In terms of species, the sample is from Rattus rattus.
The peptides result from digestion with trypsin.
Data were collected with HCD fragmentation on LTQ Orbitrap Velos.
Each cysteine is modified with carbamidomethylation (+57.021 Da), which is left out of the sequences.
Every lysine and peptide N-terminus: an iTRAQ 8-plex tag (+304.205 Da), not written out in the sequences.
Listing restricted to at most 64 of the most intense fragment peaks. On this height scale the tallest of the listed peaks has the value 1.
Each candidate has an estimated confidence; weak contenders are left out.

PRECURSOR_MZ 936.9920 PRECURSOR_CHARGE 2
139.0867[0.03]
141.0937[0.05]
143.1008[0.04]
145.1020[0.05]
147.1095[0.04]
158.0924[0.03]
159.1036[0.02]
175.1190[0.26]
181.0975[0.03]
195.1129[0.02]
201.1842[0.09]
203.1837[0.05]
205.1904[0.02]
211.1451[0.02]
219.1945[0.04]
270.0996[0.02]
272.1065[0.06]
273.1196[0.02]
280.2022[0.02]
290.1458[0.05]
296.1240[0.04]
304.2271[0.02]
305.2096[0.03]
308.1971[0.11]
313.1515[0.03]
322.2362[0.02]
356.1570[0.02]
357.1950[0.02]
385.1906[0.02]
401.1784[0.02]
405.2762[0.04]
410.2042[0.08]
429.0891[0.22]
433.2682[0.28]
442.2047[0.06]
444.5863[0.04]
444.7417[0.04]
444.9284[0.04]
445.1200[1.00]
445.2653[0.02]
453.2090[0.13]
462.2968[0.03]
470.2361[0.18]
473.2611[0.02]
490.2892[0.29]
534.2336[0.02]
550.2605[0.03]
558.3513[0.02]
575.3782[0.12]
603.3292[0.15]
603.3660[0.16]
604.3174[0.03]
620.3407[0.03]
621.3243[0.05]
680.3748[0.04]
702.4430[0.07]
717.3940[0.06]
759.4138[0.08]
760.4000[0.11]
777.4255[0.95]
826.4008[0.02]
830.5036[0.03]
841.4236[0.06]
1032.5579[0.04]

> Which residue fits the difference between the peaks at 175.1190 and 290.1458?
Peak-to-peak difference 115.0268; matches aspartate (D), residue mass 115.0269.

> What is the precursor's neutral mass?
1871.969 Da, the result of (m/z minus 1.00728) times 2.

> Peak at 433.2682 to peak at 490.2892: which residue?
Between the peaks lies a gap of 57.0210, matching glycine (G), for which the residue mass is 57.0215.

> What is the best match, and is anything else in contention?
QGIVQSDPPIPM[+15.9949]DR
P(correct): 99%

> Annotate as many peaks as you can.
ion	m/z
y7-CH4SO	777.4255
b2	490.2892
b1	433.2682
y1	175.1190
y4-CH4SO	470.2361
b3	603.3660
a3	575.3782
int PPI	308.1971
b4	702.4430
y7	841.4236
y2	290.1458
y6-CH4SO	680.3748
b7	1032.5579
a1	405.2762
cleaved tag	305.2096
y1-NH3	158.0924
a2	462.2968
b5	830.5036
y2-NH3	273.1196
y4	534.2336
b2-NH3	473.2611

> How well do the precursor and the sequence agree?
Calculated m/z: 936.9932; error: -1.3 ppm.

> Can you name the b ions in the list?
b1, b2, b3, b4, b5 and b7.

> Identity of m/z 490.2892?
The signal at m/z 490.2892 corresponds to b2, namely the first 2 residues (QG), charge 1+.